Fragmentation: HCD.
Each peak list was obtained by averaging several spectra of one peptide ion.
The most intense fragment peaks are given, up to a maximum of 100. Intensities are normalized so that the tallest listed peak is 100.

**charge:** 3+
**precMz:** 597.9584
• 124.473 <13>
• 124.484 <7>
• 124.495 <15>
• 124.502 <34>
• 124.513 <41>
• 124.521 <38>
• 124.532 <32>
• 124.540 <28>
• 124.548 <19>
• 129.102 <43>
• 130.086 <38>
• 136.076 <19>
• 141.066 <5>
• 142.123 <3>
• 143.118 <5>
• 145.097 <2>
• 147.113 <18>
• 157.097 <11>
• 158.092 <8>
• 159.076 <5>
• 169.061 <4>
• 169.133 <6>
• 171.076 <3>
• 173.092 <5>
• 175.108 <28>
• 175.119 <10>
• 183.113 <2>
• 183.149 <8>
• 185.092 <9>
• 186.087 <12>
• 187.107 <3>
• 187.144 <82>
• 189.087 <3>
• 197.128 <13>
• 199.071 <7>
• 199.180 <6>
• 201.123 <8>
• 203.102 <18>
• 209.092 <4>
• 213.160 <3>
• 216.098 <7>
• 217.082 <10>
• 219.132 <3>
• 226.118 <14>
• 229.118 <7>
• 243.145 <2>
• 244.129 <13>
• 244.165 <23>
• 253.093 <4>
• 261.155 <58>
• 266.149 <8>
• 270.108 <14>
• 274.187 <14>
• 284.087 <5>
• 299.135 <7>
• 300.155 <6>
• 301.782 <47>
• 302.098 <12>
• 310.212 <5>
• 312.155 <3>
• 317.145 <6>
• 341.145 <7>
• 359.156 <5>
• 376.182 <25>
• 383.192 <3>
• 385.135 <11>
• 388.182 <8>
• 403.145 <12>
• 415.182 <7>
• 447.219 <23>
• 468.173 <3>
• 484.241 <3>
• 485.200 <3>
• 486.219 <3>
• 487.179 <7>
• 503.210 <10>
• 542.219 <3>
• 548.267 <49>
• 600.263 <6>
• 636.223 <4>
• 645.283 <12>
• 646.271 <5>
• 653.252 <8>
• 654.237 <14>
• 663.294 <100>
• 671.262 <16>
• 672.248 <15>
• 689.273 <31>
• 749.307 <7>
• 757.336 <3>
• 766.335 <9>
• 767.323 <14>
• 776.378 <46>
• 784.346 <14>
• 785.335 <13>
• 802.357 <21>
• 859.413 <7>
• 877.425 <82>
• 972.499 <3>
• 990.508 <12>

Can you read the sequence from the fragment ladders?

The precursor has m/z 597.9584 and charge 3+, which gives a neutral mass of 1790.853 Da.

y-ion ladder, read starting at the C-terminus, from H2O plus a proton (19.018):
y1 147.113: +128.095 = K
y2 261.155: +114.042 = N
y3 376.182: +115.027 = D
y4 447.219: +71.037 = A
y5 548.267: +101.048 = T
y6 663.294: +115.027 = D
y7 776.378: +113.084 = L/I
y8 877.425: +101.047 = T
y9 990.508: +113.083 = L/I
Step from the final y ion to the whole peptide (MH+): 801.35 = residues left unassigned

b series, read from the N-terminus, starting from a proton (1.007):
b2 203.102: +202.095 = perhaps A + M, or C + V, or T + T (order unknown)
b3 317.145: +114.043 = N
b4 388.182: +71.037 = A
b5 503.210: +115.028 = D
b ion 689.273: +186.063 = perhaps W, or A + D, or E + G (order unknown)
b ion 802.357: +113.084 = L/I

Reading, N- to C-terminus: {202.095}NAD{186.063}LLTLDTADNK (unresolved stretches are given as masses). L = Leu or Ile.

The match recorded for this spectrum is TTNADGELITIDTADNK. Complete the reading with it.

TT accounts for the 202.095 gap (calc. 202.095).
GE accounts for the 186.063 gap (calc. 186.064).
Total: 1790.853 Da calculated, 1790.853 Da from the precursor.

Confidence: 99%
Explained peaks: 147.113 y(1) +K, 261.155 y(2) +N, 376.182 y(3) +D, 447.219 y(4) +A, 548.267 y(5) +T, 663.294 y(6) +D, 776.378 y(7) +I, 877.425 y(8) +T, 990.508 y(9) +I, 203.102 b(2) +TT, 317.145 b(3) +N, 388.182 b(4) +A, 503.210 b(5) +D, 689.273 b(7) +GE, 802.357 b(8) +L, 129.102 y(1)-H2O, 130.086 y(1)-NH3, 243.145 y(2)-H2O, 244.129 y(2)-NH3, 359.156 y(3)-NH3, 645.283 y(6)-H2O, 646.271 y(6)-NH3, 859.413 y(8)-H2O, 972.499 y(9)-H2O, 185.092 b(2)-H2O, 299.135 b(3)-H2O, 485.200 b(5)-H2O, 542.219 b(6)-H2O, 671.262 b(7)-H2O, 672.248 b(7)-NH3, 784.346 b(8)-H2O, 785.335 b(8)-NH3, 175.108 a(2), 145.097 TA-CO internal, 158.092 NA-CO internal, 173.092 TA internal, 186.087 NA internal, 189.087 DT-CO internal, 199.071 DT-H2O internal, 201.123 ID-CO internal, 216.098 TN internal, 217.082 DT internal, 229.118 ID internal, 284.087 DGE-H2O internal, 300.155 GEL internal, 302.098 DGE internal, 403.145 DTAD internal, 415.182 DGEL internal